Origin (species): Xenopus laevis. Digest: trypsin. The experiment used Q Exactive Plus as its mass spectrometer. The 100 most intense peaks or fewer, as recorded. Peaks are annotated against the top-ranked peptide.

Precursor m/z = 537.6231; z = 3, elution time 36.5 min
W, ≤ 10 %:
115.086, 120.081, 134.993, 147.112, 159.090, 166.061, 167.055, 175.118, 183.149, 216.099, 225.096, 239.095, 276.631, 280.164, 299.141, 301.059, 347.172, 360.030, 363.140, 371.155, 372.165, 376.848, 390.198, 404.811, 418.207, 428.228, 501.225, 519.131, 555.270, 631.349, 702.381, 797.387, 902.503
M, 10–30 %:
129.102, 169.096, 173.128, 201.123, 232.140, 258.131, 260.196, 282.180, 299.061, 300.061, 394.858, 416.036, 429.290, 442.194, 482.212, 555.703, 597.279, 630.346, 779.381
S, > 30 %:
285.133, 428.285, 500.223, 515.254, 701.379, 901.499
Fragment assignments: 147.11: y(1), 260.20: y(2), 428.29: y(4), 630.35: y(6), 701.38: y(7), 901.50: y(9), 285.13: b(2), 372.17: b(3), 500.22: b(4), 597.28: b(5), 299.14: b(5)²⁺, 797.39: b(7), 129.10: y(1)-H2O, 482.21: b(4)-H2O, 347.17: b(6)-NH3²⁺, 779.38: b(7)-H2O, 390.20: b(7)-H2O²⁺, 169.10: int(PA), 173.13: int(LS-CO), 201.12: int(LS), 216.10: int(SQ), 225.10: int(HS), 282.18: int(PAL), 371.16: int(ASDP), 120.08: immonium F, 429.29: y(4) isotope, 501.23: b(4) isotope, 631.35: y(6) isotope, 702.38: y(7) isotope, 902.50: y(9) isotope
ID: FHSQPLSLASDPALK
How sure: near certain, 99%
Theoretical neutral mass: 1609.8464 Da | Error: +0.7 ppm | Intensity explained: 64% | Observed mass: 1609.847 Da | Order not fixed by the main ion series: F1-H2, S10-D11, P12-A13